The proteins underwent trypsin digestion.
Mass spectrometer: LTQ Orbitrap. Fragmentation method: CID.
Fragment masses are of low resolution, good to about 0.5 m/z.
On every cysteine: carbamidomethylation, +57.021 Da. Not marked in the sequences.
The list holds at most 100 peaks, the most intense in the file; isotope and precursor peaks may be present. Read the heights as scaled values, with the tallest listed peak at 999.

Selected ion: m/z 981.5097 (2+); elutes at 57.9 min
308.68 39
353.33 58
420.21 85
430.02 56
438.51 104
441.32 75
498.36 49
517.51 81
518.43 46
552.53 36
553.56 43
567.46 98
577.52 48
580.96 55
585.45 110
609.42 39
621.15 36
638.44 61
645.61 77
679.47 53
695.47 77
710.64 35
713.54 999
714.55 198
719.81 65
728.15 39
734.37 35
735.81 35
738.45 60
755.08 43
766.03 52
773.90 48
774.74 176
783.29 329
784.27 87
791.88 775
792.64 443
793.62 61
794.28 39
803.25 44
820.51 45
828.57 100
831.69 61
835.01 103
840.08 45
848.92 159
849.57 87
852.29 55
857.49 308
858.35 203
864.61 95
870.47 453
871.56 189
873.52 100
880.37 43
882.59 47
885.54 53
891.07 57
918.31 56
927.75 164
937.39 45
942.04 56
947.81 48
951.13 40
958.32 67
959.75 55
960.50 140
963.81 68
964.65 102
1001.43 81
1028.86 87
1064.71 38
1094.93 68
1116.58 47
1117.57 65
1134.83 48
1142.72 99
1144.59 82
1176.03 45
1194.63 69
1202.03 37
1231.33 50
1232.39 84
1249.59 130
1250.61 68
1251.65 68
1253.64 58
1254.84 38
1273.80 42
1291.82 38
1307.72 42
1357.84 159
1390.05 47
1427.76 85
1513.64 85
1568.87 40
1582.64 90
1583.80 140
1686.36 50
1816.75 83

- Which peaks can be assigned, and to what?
  517.51,y4
679.47,y12++
695.47,y6-H2O
713.54,y6
714.55,y6 iso1
791.88,y14++
820.51,b7
828.57,y7
857.49,y15++
927.75,y8
1028.86,y9
1116.58,b10-H2O
1117.57,b10-NH3
1142.72,y10
1249.59,b11
1250.61,b11 iso1
1357.84,y12
1427.76,b13-H2O

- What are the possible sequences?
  {"TFMPQSQNTVDPVKLEK": "high, 99%"}

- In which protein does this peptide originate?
  Aminopeptidase (E0H31_12955, A0A8G2J2S0, Rhizobium leguminosarum), residues 2 to 18.

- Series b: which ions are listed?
  b7 and b11.

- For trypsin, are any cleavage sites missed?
  Missed cleavage count: 1; located after K14.